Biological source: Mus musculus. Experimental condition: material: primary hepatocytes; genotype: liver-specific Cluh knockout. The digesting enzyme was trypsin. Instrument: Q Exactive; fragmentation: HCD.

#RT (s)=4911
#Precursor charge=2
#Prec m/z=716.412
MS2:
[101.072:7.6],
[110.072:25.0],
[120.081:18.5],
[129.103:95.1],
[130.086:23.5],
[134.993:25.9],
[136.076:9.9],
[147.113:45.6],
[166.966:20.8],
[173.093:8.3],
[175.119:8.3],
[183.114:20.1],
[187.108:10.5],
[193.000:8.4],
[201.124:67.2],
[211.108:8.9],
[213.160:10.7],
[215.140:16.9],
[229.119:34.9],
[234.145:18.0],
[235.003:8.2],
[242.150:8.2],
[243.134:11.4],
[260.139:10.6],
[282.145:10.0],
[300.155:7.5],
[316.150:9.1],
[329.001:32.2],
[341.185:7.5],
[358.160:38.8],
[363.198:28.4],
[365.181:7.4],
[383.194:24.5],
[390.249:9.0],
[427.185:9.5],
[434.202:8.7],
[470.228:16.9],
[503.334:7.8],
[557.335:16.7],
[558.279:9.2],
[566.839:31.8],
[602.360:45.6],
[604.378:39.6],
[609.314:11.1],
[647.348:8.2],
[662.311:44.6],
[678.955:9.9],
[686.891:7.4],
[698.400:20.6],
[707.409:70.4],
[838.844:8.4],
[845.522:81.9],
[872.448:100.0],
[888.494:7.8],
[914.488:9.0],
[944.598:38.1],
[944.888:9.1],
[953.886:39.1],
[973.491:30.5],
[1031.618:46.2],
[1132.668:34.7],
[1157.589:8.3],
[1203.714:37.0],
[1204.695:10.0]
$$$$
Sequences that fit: {"EVATSVQLTLRSK": "99%"}
Molecular formula: C61H110N18O21
Backbone bonds with an ion: 10 of 12
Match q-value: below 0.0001
Source protein: Uricase (Uox, P25688)
Location: 42-54
Protein's organism: Mus musculus
Residues the ladder does not order: E1-V2, Q7-L8
Marked peaks: 147.113 y1; 234.145 y2; 390.249 y3; 503.334 y4; 604.378 y5; 845.522 y7; 944.598 y8; 1031.618 y9; 1132.668 y10; 566.839 y10^2+; 1203.714 y11; 602.360 y11^2+; 229.119 b2; 300.155 b3; 129.103 y1-18; 130.086 y1-17; 211.108 b2-18; 282.145 b3-18; 383.194 b4-18; 470.228 b5-18; 201.124 a2; 707.409 precursor-18^2+; 173.093 internal AT; 187.108 internal SV; 215.140 internal LT; 242.150 internal QL; 101.072 immonium Q